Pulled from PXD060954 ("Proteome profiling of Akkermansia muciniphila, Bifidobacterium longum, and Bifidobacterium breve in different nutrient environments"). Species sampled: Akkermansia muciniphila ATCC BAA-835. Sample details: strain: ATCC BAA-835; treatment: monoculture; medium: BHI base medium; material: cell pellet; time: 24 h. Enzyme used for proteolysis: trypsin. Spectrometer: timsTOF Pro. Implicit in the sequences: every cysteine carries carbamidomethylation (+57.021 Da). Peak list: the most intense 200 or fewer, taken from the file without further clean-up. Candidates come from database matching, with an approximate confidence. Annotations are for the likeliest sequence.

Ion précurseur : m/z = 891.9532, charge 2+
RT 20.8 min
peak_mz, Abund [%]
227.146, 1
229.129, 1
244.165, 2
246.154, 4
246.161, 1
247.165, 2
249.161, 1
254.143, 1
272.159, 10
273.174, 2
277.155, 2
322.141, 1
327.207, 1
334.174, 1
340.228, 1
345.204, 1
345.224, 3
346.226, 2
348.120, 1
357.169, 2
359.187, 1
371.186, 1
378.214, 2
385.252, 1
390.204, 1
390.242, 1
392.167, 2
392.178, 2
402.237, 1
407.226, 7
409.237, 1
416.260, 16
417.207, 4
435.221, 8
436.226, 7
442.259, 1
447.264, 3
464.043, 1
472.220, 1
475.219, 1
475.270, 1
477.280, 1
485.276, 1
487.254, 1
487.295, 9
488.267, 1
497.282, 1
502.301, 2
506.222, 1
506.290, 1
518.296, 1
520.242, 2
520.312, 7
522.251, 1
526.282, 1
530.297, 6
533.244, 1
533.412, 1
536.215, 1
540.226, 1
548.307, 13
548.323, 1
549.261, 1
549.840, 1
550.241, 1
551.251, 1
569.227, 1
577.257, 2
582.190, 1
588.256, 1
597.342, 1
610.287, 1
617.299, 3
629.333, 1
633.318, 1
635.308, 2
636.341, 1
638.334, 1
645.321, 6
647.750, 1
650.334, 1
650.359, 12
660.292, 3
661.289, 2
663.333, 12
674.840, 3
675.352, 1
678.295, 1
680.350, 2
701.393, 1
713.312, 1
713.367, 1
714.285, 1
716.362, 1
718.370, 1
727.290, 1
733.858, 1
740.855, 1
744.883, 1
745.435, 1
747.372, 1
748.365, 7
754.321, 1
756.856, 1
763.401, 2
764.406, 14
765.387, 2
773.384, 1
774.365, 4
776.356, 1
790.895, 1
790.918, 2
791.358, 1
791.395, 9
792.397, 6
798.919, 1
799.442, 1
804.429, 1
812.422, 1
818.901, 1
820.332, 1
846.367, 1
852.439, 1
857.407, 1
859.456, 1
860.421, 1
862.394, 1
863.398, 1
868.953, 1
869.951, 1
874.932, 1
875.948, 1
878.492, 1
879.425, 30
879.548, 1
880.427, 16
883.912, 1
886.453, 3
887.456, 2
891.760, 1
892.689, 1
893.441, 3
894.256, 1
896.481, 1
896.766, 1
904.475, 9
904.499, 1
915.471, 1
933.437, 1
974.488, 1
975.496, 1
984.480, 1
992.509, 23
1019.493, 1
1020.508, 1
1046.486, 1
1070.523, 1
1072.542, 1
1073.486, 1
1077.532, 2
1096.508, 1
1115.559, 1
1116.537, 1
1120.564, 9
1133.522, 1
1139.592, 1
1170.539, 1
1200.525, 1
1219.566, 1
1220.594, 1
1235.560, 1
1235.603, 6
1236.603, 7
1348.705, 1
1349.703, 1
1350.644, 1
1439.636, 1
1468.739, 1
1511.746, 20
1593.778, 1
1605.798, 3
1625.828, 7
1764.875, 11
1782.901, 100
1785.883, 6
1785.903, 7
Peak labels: 246.154 y2, 345.224 y3, 416.260 y4, 487.295 y5, 650.359 y6, 764.406 y7, 879.425 y8, 992.509 y9, 1120.564 y10, 1235.603 y11, 1348.705 y12, 674.840 y12^2, 1511.746 y13, 272.159 b3, 435.221 b4, 548.307 b5, 663.333 b6, 791.395 b7, 904.475 b8, 1019.493 b9, 1133.522 b10, 229.129 y2-NH3, 747.372 y7-NH3, 862.394 y8-NH3, 974.488 y9-H2O, 975.496 y9-NH3, 417.207 b4-H2O, 530.297 b5-H2O, 645.321 b6-H2O, 773.384 b7-H2O, 774.365 b7-NH3, 886.453 b8-H2O, 1116.537 b10-NH3, 244.165 a3, 407.226 a4, 520.312 a5, 1782.901 parent, 249.161 internal LY-CO, 277.155 internal LY, 334.174 internal GLY, 392.178 internal YLD, 506.222 internal LDNY, 520.242 internal YLDQ, 792.397 b7 iso1, 880.427 y8 iso1, 887.456 b8-H2O iso1, 1236.603 y11 iso1, 1349.703 y12 iso1
Sequence: TGLYLDQLDNYAAVAR
Estimated confidence: firm, 99%
Also possible: n/a
Formula: C79H123N21O26
Theoretical neutral mass: 1781.8948 Da
Precursor mass error: -1.7 ppm
Explained intensity: 67%
Taxon: Akkermansia muciniphila
Measured neutral mass: 1781.892 Da
Order not fixed by the main ion series: T1-L3, A15-R16